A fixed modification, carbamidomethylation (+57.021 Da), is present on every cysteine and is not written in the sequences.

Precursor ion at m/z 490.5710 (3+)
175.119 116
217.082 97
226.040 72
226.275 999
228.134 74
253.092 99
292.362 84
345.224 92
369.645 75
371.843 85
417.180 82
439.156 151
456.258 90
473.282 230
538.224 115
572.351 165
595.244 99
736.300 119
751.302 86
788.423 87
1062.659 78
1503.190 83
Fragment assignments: y1 +R 175.119; y3 +VA 345.224; y4 +Q 473.282; y5 +V 572.351; y7 +SE 788.423; b2 +HD 253.092; b4 +AD 439.156; b5 +V 538.224; b6 +G 595.244; y4-NH3 456.258; b8-H2O 751.302; internal SE 217.082; internal VQ 228.134
Best match: HDADVGSSEVQVAR 99%
PTMs: none | Elemental formula: C59H96N20O24 | Calculated monoisotopic mass: 1468.6906 Da | Precursor error: +0.4 ppm | Intensity explained: 47% | Neutral mass: 1468.691 Da

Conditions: The study's record names Synechocystis sp. PCC 6803 and Chlamydomonas reinhardtii. The sample: extract: co-immunoprecipitation eluate, in-gel trypsin digest. The proteins had been digested by trypsin. The fragments were produced by HCD.